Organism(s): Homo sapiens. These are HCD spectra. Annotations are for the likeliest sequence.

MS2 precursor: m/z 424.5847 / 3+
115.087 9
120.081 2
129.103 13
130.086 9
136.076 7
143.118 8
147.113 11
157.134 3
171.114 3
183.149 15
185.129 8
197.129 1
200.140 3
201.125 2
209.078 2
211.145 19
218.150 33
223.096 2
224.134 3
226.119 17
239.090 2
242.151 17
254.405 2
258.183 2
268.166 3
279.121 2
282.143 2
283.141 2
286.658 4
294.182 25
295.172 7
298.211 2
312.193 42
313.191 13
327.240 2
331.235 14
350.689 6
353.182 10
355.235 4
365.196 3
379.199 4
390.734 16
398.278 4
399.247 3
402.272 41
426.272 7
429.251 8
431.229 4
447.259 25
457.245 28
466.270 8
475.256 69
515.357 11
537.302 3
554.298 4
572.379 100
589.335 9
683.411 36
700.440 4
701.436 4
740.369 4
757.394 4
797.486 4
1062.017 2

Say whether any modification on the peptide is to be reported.
The answer is no.

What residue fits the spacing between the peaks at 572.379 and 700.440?
gap=128.061; residue=glutamine (Q); residue mass=128.059

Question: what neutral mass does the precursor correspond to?
1270.732 Da, obtained as 3 × (m/z − 1.00728).

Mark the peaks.
147.113 [y(1) +K], 218.150 [y(2) +A], 331.235 [y(3) +L], 402.272 [y(4) +A], 515.357 [y(5) +L], 258.183 [y(5)++], 572.379 [y(6) +G], 700.440 [y(7) +Q], 797.486 [y(8) +P], 399.247 [y(8)++], 211.145 [b(2) +PI], 312.193 [b(3) +T], 475.256 [b(4) +Y], 757.394 [b(7) +PQG], 129.103 [y(1)-H2O], 130.086 [y(1)-NH3], 200.140 [y(2)-H2O], 201.125 [y(2)-NH3], 683.411 [y(7)-NH3], 390.734 [y(8)-NH3++], 294.182 [b(3)-H2O], 457.245 [b(4)-H2O], 554.298 [b(5)-H2O], 740.369 [b(7)-NH3], 183.149 [a(2)], 447.259 [a(4)], 143.118 [int. GL-CO], 157.134 [int. LA-CO], 171.114 [int. GL], 185.129 [int. LA], 226.119 [int. PQ], 242.151 [int. GLA], 283.141 [int. PQG], 298.211 [int. LAL], 355.235 [int. GLAL], 136.076 [Imm-Y]

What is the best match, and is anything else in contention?
PITYPQGLALAK
Posterior probability: 0.99

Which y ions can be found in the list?
y1, y2, y3, y4, y5, y6, y7 and y8.

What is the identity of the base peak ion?
The annotation at m/z 572.379 is y(6), which stands for the last 6 residues (GLALAK), charge 1+.

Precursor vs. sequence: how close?
Error +2.9 ppm vs. calculated m/z 424.5835.